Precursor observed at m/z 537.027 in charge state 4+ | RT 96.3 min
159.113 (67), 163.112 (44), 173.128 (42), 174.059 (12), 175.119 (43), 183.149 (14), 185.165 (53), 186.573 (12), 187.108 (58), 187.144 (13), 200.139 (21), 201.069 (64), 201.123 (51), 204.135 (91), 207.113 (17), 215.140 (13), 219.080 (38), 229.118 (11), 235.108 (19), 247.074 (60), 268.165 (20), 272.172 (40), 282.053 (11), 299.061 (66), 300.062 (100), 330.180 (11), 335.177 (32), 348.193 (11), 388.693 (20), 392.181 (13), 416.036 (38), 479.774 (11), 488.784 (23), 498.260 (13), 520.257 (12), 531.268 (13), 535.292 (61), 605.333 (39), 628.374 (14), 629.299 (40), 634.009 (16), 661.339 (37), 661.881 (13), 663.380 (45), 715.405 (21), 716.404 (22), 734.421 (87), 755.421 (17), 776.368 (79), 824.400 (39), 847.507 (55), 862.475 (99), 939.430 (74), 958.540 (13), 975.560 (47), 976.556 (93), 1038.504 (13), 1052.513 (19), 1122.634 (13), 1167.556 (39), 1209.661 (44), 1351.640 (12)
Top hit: MDASRAQFYVELAKSLMGK (90%)
PTMs: none | Molecular formula: C94H153N25O28S2 | Theoretical neutral mass: 2144.0758 Da | Matched intensity: 36% | Bonds covered: 8 of 18 | Source protein: Tetratricopeptide repeat protein (MXAN_5319, Q1D1K3) | Neutral mass: 2144.079 Da
Assigned peaks: y2-NH3 = 187.108, y2 = 204.135, a2 = 219.080, b2 = 247.074, y3 = 335.177, int. YVE = 392.181, y9-H2O²⁺ = 479.774, y9²⁺ = 488.784, y5 = 535.292, y6 = 663.380, y7-H2O = 716.404, y7 = 734.421, y8 = 847.507, y15-NH3²⁺ = 862.475, y9-H2O = 958.540, y9 = 976.556

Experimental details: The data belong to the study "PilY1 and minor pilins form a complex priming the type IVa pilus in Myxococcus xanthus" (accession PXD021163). Sample from Myxococcus xanthus DK 1622. Sample conditions: strain: DK1622 derivative. enzyme=trypsin. Acquired on Q Exactive.